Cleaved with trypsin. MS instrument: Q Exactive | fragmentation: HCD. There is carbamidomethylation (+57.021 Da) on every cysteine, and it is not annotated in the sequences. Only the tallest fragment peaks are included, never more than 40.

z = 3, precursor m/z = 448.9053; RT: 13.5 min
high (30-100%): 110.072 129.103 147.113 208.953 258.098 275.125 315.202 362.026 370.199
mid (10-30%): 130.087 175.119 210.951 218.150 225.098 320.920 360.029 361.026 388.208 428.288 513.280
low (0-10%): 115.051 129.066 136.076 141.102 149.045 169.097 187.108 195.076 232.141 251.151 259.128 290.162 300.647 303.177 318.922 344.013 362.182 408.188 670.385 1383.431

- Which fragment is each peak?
  m/z 147.113: y1
m/z 218.150: y2
m/z 315.202: y3
m/z 428.288: y4
m/z 670.385: y7
m/z 275.125: b2
m/z 388.208: b3
m/z 259.128: b4²⁺
m/z 129.103: y1-H2O
m/z 130.087: y1-NH3
m/z 370.199: b3-H2O
m/z 300.647: b5-H2O²⁺
m/z 115.051: internal-GG
m/z 141.102: internal-PA-CO
m/z 169.097: internal-PA
m/z 251.151: internal-HI
m/z 110.072: H immonium

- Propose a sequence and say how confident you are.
  HHIETGGGQLPAK
ID confidence: almost certain, 99%

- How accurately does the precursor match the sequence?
  Computed m/z 448.9055, giving -0.4 ppm error.